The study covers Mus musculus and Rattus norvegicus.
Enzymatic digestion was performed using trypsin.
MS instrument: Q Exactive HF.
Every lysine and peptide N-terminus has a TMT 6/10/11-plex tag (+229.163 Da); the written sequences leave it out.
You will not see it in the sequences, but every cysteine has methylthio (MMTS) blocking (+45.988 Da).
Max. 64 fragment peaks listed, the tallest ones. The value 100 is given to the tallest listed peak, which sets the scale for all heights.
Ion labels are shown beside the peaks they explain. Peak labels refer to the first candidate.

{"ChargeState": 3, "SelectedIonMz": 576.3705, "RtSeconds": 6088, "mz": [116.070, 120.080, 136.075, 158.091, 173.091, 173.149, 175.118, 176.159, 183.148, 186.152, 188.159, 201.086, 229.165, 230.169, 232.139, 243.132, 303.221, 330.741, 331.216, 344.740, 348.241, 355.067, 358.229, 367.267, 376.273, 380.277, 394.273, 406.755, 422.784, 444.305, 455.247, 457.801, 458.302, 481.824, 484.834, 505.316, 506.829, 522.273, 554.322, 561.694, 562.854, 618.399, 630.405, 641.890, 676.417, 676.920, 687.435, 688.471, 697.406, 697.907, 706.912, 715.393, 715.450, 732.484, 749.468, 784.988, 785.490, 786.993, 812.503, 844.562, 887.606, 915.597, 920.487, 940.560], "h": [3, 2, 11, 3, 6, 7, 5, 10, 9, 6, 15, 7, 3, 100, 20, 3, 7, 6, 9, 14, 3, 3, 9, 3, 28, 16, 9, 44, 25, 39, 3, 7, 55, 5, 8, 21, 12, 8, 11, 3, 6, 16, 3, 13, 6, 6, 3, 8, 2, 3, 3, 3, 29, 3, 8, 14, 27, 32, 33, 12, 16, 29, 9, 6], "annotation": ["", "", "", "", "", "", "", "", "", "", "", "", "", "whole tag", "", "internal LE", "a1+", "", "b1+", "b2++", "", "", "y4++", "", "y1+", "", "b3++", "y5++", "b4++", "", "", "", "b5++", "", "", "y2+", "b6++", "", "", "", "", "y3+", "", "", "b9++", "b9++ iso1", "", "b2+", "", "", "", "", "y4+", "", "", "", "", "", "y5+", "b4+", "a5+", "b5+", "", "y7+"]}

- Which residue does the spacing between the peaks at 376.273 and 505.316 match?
  Peak-to-peak difference 129.043; matches glutamate (E), residue mass 129.043.

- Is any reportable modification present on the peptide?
  The answer is no.

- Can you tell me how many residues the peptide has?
  A total of 10 residues.

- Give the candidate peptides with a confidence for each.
  1. TKVGAPPLEK 99%

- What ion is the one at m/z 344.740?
  For m/z 344.740, the assignment is b2++: the first 2 residues (TK), charge 2+.